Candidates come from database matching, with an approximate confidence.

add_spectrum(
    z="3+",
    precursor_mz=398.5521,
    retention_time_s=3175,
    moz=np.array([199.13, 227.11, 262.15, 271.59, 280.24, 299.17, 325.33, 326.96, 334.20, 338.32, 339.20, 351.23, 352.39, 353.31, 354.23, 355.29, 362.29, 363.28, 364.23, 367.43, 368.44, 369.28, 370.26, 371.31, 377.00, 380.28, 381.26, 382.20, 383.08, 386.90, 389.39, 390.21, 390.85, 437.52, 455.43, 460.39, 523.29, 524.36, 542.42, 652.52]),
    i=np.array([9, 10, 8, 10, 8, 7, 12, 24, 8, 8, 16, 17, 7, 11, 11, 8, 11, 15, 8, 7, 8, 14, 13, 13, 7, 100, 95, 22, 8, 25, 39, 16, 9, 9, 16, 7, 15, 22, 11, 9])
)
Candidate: LIDLSENYVK
Est. probability: 90%
Alternatives: -
Error: +0.4 ppm
Explained intensity: 18%
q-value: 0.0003
Observed mass: 1192.634 Da
Order not shown by the fragments: D3-L4, N7-K10
Peak labels: 523.29 y4, 262.15 y4++, 652.52 y5, 326.96 y5++, 227.11 b2, 455.43 b4, 542.42 b5, 199.13 a2, 524.36 b9++ or b5-H2O

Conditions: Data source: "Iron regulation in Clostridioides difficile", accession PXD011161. organism=Clostridioides difficile 050-P50-2011. Experimental condition: material: cells (cytoplasmic proteome); genotype: wild type; treatment: low iron; dose: 0.2 µM iron; time: exponential growth phase; medium: Clostridium difficile minimal medium (CDMM). Proteolytic enzyme: trypsin. MS/MS on LTQ Orbitrap Elite, fragmentation by CID. Fragment m/z values are accurate only to about 0.5.